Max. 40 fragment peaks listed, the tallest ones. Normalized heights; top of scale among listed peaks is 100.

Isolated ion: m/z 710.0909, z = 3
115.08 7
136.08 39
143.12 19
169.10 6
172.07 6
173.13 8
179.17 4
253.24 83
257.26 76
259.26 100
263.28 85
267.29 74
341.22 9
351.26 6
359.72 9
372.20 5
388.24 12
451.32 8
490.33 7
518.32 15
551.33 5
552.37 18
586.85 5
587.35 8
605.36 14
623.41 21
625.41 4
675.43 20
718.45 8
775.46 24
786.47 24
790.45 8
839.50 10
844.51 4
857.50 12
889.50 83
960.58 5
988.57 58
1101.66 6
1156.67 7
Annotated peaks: 451.32 [y(1) +K(+304.21)] | 552.37 [y(2) +T] | 623.41 [y(3) +A] | 786.47 [y(4) +Y] | 857.50 [y(5) +A] | 518.32 [b(2) +(+304.21)-NV] | 605.36 [b(3) +S] | 718.45 [b(4) +L] | 775.46 [b(5) +G] | 889.50 [b(6) +N] | 988.57 [b(7) +V] | 1101.66 [b(8) +L] | 839.50 [y(5)-H2O] | 587.35 [b(3)-H2O] | 490.33 [a(2)] | 136.08 [imm. Y]
Peptide matches: {"(+304.21)-NVSLGNVLAVAYATK(+304.21)": "very high"}
PTMs: a TMTpro tag on the N-terminus and a TMTpro tag on K15; Molecular formula: C84[13C]14H164N20[15N]4O27; Monoisotopic mass: 2127.2549 Da; Precursor mass error: -1.9 ppm; Matched intensity: 39%; Bond coverage: 12 of 14; Order not shown by the fragments: N1-V2, A9-V10

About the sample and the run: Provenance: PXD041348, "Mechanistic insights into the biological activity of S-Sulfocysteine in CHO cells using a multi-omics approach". The sample material stems from Cricetulus griseus. Protease used: trypsin. Data were collected on timsTOF Pro.